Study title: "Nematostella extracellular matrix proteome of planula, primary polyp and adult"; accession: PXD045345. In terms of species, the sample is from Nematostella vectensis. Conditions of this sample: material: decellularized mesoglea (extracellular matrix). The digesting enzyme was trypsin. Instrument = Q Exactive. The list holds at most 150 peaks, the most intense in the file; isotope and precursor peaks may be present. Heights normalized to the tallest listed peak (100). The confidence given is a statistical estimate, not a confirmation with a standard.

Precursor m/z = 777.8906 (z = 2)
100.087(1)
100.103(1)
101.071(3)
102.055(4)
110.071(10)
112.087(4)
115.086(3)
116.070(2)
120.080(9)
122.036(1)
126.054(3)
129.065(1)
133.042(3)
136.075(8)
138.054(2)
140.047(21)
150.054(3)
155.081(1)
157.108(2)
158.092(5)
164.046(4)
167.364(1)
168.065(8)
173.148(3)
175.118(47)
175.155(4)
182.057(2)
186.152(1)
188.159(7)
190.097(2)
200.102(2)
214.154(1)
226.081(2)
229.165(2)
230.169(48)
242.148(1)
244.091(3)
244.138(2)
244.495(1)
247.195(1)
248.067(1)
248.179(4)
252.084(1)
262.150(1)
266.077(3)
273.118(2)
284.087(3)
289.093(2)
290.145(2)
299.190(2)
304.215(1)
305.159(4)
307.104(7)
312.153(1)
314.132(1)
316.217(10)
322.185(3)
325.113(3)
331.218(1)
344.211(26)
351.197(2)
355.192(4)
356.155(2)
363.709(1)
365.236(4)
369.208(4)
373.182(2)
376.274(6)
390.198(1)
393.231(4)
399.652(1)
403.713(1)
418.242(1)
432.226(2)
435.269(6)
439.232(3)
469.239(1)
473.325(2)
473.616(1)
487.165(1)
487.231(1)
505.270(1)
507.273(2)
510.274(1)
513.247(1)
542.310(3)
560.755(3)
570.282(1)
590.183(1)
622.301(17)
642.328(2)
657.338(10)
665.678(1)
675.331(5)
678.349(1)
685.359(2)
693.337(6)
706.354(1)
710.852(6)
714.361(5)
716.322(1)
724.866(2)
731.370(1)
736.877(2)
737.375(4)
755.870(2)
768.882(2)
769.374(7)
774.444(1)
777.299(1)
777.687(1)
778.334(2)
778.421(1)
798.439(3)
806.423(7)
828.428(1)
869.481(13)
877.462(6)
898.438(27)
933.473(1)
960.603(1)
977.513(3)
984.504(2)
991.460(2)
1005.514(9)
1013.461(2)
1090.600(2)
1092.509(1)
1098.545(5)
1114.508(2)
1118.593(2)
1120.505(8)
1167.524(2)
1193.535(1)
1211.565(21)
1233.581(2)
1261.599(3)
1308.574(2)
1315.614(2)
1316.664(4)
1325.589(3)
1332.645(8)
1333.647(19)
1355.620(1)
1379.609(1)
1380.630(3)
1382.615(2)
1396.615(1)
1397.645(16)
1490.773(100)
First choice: (tmt)-NPTDGYNEIFR - secure, 99%
Modifications: a TMT 6/10/11-plex tag on the N-terminus | Chemical formula: C66[13C]4H104N17[15N]O22 | Calculated monoisotopic mass: 1553.7677 Da | Bonds covered: 10 of 10 | Source protein: Uncharacterized protein (NEMVEDRAFT_v1g243058, A7S5T2) | Protein positions: 186-196 | Order taken from the database: none
Peak identities: tag ion = 230.169, y1 = 175.118, y7 = 898.438, b1 = 344.211, y10 = 1211.565, b4 = 657.338, a1 = 316.217, Imm-F = 120.080, Imm-Y = 136.075, b8 = 1120.505, precursor-NH3(2+) = 769.374, y3 = 435.269, y1-NH3 = 158.092, b5 = 714.361, Imm-R-NH3 = 112.087, Imm-E = 102.055, y2-NH3 = 305.159, y2 = 322.185, b3 = 542.310, y8 = 1013.461, b7 = 991.460, y9 = 1114.508, precursor-H2O(2+) = 768.882, y1-H2O = 157.108, b9 = 1233.581, a8 = 1092.509, internal-PTD = 314.132, y5 = 678.349, y3-NH3 = 418.242, internal-EIF = 390.198